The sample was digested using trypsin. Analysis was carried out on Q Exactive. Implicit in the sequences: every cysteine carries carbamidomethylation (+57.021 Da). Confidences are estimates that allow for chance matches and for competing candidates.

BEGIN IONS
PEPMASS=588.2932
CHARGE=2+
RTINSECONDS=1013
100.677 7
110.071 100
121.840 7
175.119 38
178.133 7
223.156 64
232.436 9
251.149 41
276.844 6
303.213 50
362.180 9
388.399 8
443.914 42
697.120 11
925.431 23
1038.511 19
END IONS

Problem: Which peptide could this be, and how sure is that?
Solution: HLEYQSDKR
Confidence in the match: 99%

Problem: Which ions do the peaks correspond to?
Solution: 110.071 [imm H]; 175.119 [y1]; 223.156 [a2]; 251.149 [b2]; 303.213 [y2]; 362.180 [b3-H2O]; 925.431 [y7]; 1038.511 [y8]

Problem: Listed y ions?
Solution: y1, y2, y7 and y8.

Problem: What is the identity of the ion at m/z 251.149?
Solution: You are looking at b2 at m/z 251.149, which corresponds to the first 2 residues (HL), charge 1+.

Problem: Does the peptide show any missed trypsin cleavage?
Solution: 1 missed, following K8.

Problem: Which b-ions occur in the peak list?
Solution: b2.